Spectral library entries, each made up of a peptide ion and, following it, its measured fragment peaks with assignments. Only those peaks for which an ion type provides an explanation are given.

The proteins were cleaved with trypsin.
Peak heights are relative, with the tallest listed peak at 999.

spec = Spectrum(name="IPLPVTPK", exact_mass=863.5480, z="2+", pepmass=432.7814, peaks=[(70.065, 715, "imm(P)"), (72.081, 197, "imm(V)"), (74.060, 343, "imm(T)"), (84.081, 124, "imm(K-NH3)"), (86.096, 999, "imm(L/I)"), (129.102, 145, "y1-H2O"), (130.086, 25, "y1-NH3"), (147.112, 79, "y1"), (183.149, 552, "a2"), (197.128, 82, "internal-PV"), (211.144, 357, "b2"), (226.154, 18, "y2-H2O"), (244.165, 156, "y2"), (280.164, 21, "internal-PVT-H2O"), (298.177, 75, "internal-PVT"), (345.213, 85, "y3"), (541.334, 407, "y5"), (654.416, 66, "y6"), (751.468, 30, "y7")])
Probability correct: 99%

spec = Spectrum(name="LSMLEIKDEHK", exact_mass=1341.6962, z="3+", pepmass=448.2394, peaks=[(101.107, 63, "imm(K)"), (102.055, 241, "imm(E)"), (104.053, 544, "imm(M)"), (110.071, 999, "imm(H)"), (129.102, 956, "y1-H2O"), (130.086, 519, "y1-NH3"), (147.113, 694, "y1"), (173.129, 399, "a2"), (191.085, 598, "internal-SM-CO"), (201.124, 253, "b2"), (215.139, 152, "internal-LE-CO"), (217.137, 705, "internal-ML-CO"), (219.080, 585, "internal-SM"), (242.185, 43, "internal-IK"), (243.135, 330, "internal-LE"), (245.131, 166, "internal-ML"), (266.161, 216, "y2-H2O"), (267.110, 144, "internal-EH"), (284.171, 300, "y2"), (332.163, 160, "b3"), (373.170, 47, "internal-KDE"), (374.173, 63, "internal-MLE"), (395.202, 70, "y3-H2O"), (413.214, 144, "y3"), (461.208, 132, "internal-SMLE"), (487.259, 43, "internal-MLEI"), (510.230, 161, "y4-H2O"), (528.240, 217, "y4"), (615.302, 46, "y10 2+"), (638.324, 134, "y5-H2O"), (656.332, 309, "y5"), (751.397, 124, "y6-H2O"), (769.425, 380, "y6"), (880.446, 156, "y7-H2O"), (898.462, 354, "y7"), (993.540, 47, "y8-H2O"), (1011.541, 215, "y8")])
Probability correct: 99%

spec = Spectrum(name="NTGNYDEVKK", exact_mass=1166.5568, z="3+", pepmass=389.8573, peaks=[(84.079, 100, "imm(K-NH3)"), (87.055, 222, "a1"), (88.040, 161, "imm(D)"), (129.100, 241, "y1-H2O"), (136.074, 288, "imm(Y)"), (188.101, 335, "a2"), (216.094, 309, "b2"), (228.169, 88, "internal-VK"), (245.075, 82, "internal-DE"), (252.161, 62, "y4 2+"), (257.195, 83, "y2-H2O"), (275.206, 328, "y2"), (309.677, 93, "y5 2+"), (369.148, 128, "b4-H2O"), (374.274, 278, "y3"), (408.138, 97, "internal-YDE"), (448.231, 267, "y7 2+"), (476.741, 999, "y8 2+"), (485.309, 208, "y4-H2O"), (503.316, 414, "y4"), (507.210, 49, "internal-YDEV"), (518.264, 73, "y9-H2O 2+"), (527.267, 391, "y9 2+"), (600.329, 93, "y5-H2O"), (618.346, 659, "y5"), (763.407, 49, "y6-H2O"), (781.409, 562, "y6"), (878.427, 125, "y7-NH3"), (895.442, 72, "y7"), (935.450, 170, "y8-NH3"), (1003.433, 87, "b9-H2O")])
Probability correct: 99%

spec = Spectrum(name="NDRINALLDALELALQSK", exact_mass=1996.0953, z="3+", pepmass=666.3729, peaks=[(157.134, 627, "internal-AL-CO"), (185.129, 419, "internal-AL"), (202.082, 170, "a2"), (216.134, 157, "y2-H2O"), (234.145, 405, "y2"), (300.155, 157, "internal-LDA"), (342.675, 106, "b6 2+"), (344.190, 146, "y3-H2O"), (345.175, 109, "y3-NH3"), (362.201, 186, "y3"), (385.220, 183, "internal-DRI"), (455.764, 182, "b8 2+"), (475.285, 561, "y4"), (513.273, 462, "b9 2+"), (546.328, 722, "y5"), (548.792, 298, "b10 2+"), (656.345, 132, "a6"), (659.407, 656, "y6"), (684.342, 910, "b6"), (788.448, 660, "y7"), (797.427, 999, "b7"), (901.539, 372, "y8"), (910.509, 163, "b8"), (972.562, 117, "y9"), (1025.540, 411, "b9"), (1087.597, 437, "y10"), (1096.573, 683, "b10"), (1338.715, 117, "b12")])
Probability correct: 99%

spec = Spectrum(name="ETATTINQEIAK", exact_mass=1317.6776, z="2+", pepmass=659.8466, peaks=[(102.055, 138, "a1"), (129.102, 184, "y1-H2O"), (130.087, 180, "y1-NH3"), (145.097, 259, "internal-TA-CO"), (147.113, 311, "y1"), (155.082, 43, "internal-TA-H2O"), (173.092, 209, "internal-TA"), (187.144, 159, "internal-TI-CO"), (200.139, 44, "y2-H2O"), (203.102, 412, "a2"), (213.087, 699, "b2-H2O"), (215.140, 62, "internal-TI"), (218.150, 427, "y2"), (228.134, 40, "internal-IN"), (231.098, 264, "b2"), (243.109, 180, "internal-NQ"), (258.108, 78, "internal-QE"), (284.124, 370, "b3-H2O"), (302.134, 41, "b3"), (331.234, 208, "y3"), (372.152, 260, "internal-NQE"), (385.173, 245, "b4-H2O"), (457.241, 36, "internal-TINQ"), (460.275, 227, "y4"), (485.236, 164, "internal-INQE"), (571.308, 79, "y5-NH3"), (588.335, 166, "y5"), (685.350, 166, "y6-NH3"), (702.377, 999, "y6"), (713.351, 36, "b7-H2O"), (815.462, 710, "y7"), (916.508, 618, "y8"), (1017.558, 361, "y9"), (1088.594, 273, "y10")])
Probability correct: 99%